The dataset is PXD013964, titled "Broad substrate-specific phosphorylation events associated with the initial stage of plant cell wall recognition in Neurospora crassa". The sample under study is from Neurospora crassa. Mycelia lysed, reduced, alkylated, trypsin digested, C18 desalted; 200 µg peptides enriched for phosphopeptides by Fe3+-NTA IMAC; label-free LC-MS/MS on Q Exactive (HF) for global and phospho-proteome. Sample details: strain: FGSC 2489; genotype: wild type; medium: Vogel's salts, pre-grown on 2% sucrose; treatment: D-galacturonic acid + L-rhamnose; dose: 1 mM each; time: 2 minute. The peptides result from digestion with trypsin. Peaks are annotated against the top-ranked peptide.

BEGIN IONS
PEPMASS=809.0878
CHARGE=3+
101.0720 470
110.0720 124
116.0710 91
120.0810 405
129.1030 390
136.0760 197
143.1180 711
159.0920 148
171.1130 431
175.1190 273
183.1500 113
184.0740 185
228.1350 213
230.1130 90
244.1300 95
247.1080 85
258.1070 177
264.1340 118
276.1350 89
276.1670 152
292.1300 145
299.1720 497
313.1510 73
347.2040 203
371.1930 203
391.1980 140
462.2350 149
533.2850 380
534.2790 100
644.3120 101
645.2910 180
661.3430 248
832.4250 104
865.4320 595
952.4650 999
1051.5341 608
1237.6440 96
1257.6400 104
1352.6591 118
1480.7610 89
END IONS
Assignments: 101.0720 immonium Q | 120.0810 immonium F | 136.0760 immonium Y | 143.1180 a2 | 159.0920 immonium W | 171.1130 b2 | 175.1190 y1 | 228.1350 internal VQ | 230.1130 internal NE[Methyl]-CO | 244.1300 internal KD | 258.1070 internal NE[Methyl] | 264.1340 internal QY-CO | 276.1350 internal FQ | 276.1670 y2 | 292.1300 internal QY | 299.1720 b3 | 347.2040 y3 | 371.1930 internal LNE[Methyl] | 391.1980 internal VQY | 462.2350 b4 | 533.2850 y4 | 644.3120 y5-NH3 | 661.3430 y5 | 832.4250 b7 | 865.4320 y7 | 952.4650 y8 | 1051.5341 y9 | 1237.6440 y11 | 1257.6400 b11-H2O | 1352.6591 y12 | 1480.7610 y13
Leading candidate: AVQYLNE[Methyl]IKDSVVSGFQWATR 85%
PTMs: methylation on E7
Chemical formula: C110H169N29O33
Precursor error: -0.9 ppm
Explained intensity: 86%
Bonds covered: 15 of 20
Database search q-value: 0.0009
Neutral mass: 2424.242 Da